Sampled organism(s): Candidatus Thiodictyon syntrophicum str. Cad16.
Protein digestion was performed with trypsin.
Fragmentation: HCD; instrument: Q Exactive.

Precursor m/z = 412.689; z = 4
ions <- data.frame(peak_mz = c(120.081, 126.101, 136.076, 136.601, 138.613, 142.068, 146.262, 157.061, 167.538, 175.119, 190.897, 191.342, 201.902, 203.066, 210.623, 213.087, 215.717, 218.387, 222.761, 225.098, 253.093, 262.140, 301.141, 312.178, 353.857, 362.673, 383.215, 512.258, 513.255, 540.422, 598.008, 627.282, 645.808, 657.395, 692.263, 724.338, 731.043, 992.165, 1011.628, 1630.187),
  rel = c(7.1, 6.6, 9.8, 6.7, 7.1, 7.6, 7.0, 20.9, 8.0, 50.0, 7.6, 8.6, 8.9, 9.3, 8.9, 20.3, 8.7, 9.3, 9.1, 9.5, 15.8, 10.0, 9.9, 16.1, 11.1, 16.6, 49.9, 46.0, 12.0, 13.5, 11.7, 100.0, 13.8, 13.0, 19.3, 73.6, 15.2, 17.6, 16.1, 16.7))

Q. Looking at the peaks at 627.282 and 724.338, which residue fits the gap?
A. They sit 97.056 apart, and that matches proline (P) (residue mass 97.053).

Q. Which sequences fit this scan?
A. SDDHPSALTPDEAHR (confidence 98%)

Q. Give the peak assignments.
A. y1 = 175.119; b2 = 203.066; int PD = 213.087; int DH-CO = 225.098; int DH = 253.093; y2 = 312.178; y6++ = 362.673; y3 = 383.215; y4 = 512.258; y5 = 627.282; b7-H2O = 692.263; y6 = 724.338

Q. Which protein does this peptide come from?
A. Sulfurtransferase (THSYN_26355, A0A2K8UEV7), residues 2 to 16.

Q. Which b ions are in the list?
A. b2.

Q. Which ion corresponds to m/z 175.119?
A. m/z 175.119: y1, the last residue (R), charge 1+.